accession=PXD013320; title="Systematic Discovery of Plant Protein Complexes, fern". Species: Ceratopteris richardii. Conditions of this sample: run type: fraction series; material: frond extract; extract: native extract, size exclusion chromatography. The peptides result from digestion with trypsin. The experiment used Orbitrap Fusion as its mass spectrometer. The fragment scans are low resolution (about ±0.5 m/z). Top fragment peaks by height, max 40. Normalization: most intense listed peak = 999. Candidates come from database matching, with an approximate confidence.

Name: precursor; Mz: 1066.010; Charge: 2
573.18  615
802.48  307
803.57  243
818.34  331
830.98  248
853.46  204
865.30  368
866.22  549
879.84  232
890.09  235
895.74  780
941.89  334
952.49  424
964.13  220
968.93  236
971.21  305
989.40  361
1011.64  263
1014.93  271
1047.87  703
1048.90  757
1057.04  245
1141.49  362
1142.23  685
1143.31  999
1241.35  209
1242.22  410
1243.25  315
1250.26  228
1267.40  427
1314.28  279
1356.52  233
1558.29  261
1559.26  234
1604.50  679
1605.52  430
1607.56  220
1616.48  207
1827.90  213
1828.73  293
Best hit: VATGGEDFLVNYYEGPPFR
Assignment confidence: 90%
Chemical formula: C99H139N23O30
Monoisotopic mass: 2130.0058 Da
Intensity explained: 18%
Protein's organism: Ceratopteris richardii
Residues the ladder does not order: V1-E6, D7-L9, N11-Y12, Y13-E14, G15-R19
Peak labels: y9 1142.23 | y5 573.18 | y7 865.30 | b10 989.40 | p-H2O++ 1057.04 | y10 1241.35 | y13 1616.48